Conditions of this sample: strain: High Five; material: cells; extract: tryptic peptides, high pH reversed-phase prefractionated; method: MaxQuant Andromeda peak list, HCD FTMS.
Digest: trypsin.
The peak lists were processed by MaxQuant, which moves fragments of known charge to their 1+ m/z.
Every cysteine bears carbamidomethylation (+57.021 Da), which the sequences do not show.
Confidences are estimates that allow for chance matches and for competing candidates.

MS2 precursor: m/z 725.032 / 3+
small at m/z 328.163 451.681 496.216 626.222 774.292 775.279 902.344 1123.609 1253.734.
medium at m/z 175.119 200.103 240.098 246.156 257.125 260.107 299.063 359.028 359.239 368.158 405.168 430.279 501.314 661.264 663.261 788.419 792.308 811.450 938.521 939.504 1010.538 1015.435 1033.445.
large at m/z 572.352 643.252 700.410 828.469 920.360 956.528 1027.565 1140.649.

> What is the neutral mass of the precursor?
M = (m/z − 1.00728) × 3 = 2172.074 Da.

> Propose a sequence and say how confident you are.
EQQQM[+15.9949]MQIIAQQQAAALAR 0.99

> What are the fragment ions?
175.119 = y1, 200.103 = internal AQ, 240.098 = b2-H2O, 246.156 = y2, 257.125 = internal QQ, 260.107 = internal MQ, 328.163 = internal AQQ, 359.239 = y3, 368.158 = b3-H2O, 430.279 = y4, 496.216 = b4-H2O, 501.314 = y5, 572.352 = y6, 643.252 = b5-H2O, 661.264 = b5, 700.410 = y7, 774.292 = b6-H2O, 775.279 = b6-NH3, 792.308 = b6, 811.450 = y8-NH3, 828.469 = y8, 902.344 = b7-H2O, 920.360 = b7, 939.504 = y9-NH3, 956.528 = y9, 1010.538 = y10-NH3, 1015.435 = b8-H2O, 1027.565 = y10, 1033.445 = b8, 1140.649 = y11, 1253.734 = y12

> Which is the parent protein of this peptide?
GRB10-interacting GYF protein 2 isoform X1 (LOC118265250, A0A9R0E7U9, Spodoptera frugiperda), residues 1318 to 1336; number of other genes with the same peptide: 2.

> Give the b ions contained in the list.
b5, b6, b7 and b8.

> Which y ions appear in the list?
y1, y2, y3, y4, y5, y6, y7, y8, y9, y10, y11 and y12.